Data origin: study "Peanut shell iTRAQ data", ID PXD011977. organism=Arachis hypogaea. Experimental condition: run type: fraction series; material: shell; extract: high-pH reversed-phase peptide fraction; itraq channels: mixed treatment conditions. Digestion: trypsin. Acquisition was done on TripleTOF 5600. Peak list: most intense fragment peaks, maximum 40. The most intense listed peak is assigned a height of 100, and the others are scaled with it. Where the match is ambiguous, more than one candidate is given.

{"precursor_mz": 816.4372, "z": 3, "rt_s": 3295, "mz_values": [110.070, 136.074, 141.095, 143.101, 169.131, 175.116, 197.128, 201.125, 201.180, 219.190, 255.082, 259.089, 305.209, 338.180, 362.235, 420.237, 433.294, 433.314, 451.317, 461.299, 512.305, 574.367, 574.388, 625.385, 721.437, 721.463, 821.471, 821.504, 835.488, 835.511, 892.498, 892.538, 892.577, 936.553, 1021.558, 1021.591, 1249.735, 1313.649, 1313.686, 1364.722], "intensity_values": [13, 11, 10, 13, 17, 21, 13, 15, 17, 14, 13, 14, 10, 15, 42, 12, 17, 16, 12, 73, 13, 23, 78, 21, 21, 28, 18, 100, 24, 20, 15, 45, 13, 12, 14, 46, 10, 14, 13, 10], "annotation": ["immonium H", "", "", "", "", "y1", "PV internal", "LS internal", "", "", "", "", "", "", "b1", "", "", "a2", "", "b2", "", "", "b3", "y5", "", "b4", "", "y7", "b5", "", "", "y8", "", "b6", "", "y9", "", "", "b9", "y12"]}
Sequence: [+304.2054]-GVIFNTFDDLEAPVLSHLR
Probability correct: 90%
Next best: none close
PTMs: an iTRAQ 8-plex tag on the N-terminus
Formula: C105[13C]7H175N28[15N]O32
Calculated monoisotopic mass: 2446.3163 Da
Mass error: -10.8 ppm
Intensity explained: 63%
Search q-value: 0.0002
Observed mass: 2446.290 Da